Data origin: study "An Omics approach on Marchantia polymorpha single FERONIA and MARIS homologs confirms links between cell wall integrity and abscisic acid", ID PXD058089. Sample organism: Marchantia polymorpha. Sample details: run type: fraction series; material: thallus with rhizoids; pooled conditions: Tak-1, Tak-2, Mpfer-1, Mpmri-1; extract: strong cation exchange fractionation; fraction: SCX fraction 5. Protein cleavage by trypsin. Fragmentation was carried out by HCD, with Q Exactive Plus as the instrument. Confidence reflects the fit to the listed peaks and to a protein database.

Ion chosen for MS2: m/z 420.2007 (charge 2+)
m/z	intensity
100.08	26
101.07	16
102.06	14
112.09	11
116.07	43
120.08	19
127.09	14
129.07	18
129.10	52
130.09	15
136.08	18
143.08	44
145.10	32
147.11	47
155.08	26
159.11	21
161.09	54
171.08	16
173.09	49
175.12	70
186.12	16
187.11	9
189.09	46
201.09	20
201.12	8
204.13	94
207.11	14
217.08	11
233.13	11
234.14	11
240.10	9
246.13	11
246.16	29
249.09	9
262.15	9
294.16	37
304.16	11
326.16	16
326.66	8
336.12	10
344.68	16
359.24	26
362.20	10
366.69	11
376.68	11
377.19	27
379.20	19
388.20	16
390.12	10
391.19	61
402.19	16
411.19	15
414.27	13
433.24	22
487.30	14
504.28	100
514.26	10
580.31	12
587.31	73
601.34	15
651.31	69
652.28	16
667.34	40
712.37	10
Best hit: STM[+15.9949]LSER
How sure: very high, 99%
PTMs: oxidation on M3
Share of listed intensity explained: 40%
Bonds covered: 6 of 6
From protein: Uncharacterized protein (AXG93_4751s1330, A0A176VHF4)
Protein's organism: Marchantia polymorpha
Stretches of unproven order: none
Peak labels: 102.06 -> Imm-E, 112.09 -> Imm-R-17, 161.09 -> a2, 171.08 -> b2-18, 175.12 -> y1, 189.09 -> b2, 294.16 -> y5-64^2, 304.16 -> y2, 326.16 -> y5^2, 336.12 -> b3, 344.68 -> y6-64^2, 376.68 -> y6^2, 388.20 -> prec-64^2, 391.19 -> y3, 411.19 -> prec-18^2, 504.28 -> y4, 587.31 -> y5-64, 651.31 -> y5